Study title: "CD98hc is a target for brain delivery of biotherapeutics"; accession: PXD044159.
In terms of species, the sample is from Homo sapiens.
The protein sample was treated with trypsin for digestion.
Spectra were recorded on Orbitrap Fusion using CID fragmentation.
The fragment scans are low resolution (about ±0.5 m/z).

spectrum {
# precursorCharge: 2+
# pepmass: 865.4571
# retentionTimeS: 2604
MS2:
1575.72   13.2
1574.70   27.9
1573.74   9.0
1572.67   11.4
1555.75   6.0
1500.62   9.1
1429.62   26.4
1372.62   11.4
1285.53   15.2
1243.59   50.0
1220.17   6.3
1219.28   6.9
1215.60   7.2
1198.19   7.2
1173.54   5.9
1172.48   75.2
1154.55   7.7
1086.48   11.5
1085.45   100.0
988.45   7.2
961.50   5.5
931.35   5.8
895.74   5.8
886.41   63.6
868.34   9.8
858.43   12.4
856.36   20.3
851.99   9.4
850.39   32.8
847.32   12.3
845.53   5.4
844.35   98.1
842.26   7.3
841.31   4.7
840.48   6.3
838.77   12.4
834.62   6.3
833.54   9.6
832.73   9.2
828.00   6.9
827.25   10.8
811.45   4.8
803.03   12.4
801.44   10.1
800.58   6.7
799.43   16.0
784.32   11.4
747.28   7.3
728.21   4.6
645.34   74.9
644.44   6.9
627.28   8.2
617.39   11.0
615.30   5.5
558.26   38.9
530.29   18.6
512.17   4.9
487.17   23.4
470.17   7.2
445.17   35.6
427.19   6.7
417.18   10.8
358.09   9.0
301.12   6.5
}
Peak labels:
487.17 → y4
747.28 → y6 +PY
844.35 → y7 +P
931.35 → y8 +S
988.45 → y9 +G
1085.45 → y10 +P
1172.48 → y11 +S
1285.53 → y12 +I
1372.62 → y13 +S
1429.62 → y14 +G
301.12 → b1 +(+229.16)-A
358.09 → b2 +G
445.17 → b3 +S
558.26 → b4 +I
645.34 → b5 +S
799.43 → b7 +PG
886.41 → b8 +S
1243.59 → b11 +PPY
1555.75 → b14 +PQS
470.17 → y4-NH3
827.25 → y7-NH3
1154.55 → y11-H2O
427.19 → b3-H2O
627.28 → b5-H2O
868.34 → b8-H2O
417.18 → a3
530.29 → a4
617.39 → a5
858.43 → a8
1215.60 → a11
856.36 → prec-H2O(2+)
800.58 → b7+i
845.53 → y7+i
1086.48 → y10+i
1173.54 → y11+i
First choice: (+229.16)-AGSISPGSPPYPQSR
Conf.: very strong
Molecular formula: C73[13C]4H121N20[15N]O24 | Calculated mass: 1728.8998 Da | Precursor error: -0.1 ppm | Share of listed intensity explained: 75% | Bonds covered: 11 of 14 | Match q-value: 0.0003 | Organism: Homo sapiens